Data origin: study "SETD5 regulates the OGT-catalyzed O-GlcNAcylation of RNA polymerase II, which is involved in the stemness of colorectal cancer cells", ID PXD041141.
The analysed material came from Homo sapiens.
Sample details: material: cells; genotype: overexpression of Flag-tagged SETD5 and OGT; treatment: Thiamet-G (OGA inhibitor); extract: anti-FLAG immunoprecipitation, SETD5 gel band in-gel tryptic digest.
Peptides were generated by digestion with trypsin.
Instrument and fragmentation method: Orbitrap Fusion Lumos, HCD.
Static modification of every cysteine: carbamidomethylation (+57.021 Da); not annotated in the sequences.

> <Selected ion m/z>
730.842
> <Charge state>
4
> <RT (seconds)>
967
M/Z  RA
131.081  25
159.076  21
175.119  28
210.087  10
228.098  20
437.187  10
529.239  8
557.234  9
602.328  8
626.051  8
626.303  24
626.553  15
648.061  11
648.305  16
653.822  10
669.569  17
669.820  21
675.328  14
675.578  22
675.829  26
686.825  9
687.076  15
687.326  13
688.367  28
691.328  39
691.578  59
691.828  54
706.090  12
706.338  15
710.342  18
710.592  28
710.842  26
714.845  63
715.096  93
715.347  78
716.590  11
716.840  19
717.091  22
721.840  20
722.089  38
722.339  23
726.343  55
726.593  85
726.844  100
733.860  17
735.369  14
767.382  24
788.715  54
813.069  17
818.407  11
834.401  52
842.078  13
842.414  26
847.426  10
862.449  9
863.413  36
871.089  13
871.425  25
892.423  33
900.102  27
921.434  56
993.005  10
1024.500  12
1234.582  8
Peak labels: 131.08 = a2 | 159.08 = b2 | 175.12 = y1 | 228.10 = b3-H2O | 437.19 = b8^2+ | 529.24 = a6 | 557.23 = b6 | 669.57 = y22^4+ | 669.82 = y22^4+ isotope | 688.37 = y6 | 691.33 = y23^4+ | 691.58 = y23^4+ isotope | 691.83 = y23^4+ 2nd isotope | 714.85 = p-CH4SO^4+ | 715.10 = p-CH4SO^4+ isotope | 715.35 = p-CH4SO^4+ 2nd isotope | 716.59 = y24^4+ | 716.84 = y24^4+ isotope | 717.09 = y24^4+ 2nd isotope | 726.34 = p-H2O^4+ | 726.59 = p-NH3^4+ | 726.84 = p-NH3^4+ isotope | 733.86 = y12^2+ | 735.37 = y18^3+ | 788.72 = y19^3+ | 834.40 = y20^3+ | 847.43 = y14^2+ | 863.41 = y21^3+ | 892.42 = y22^3+ | 921.43 = y23^3+ | 1024.50 = y17^2+
Likeliest peptide: GTSSSHCRPQENISSRW(ox)M(ox)VPTSVER, very low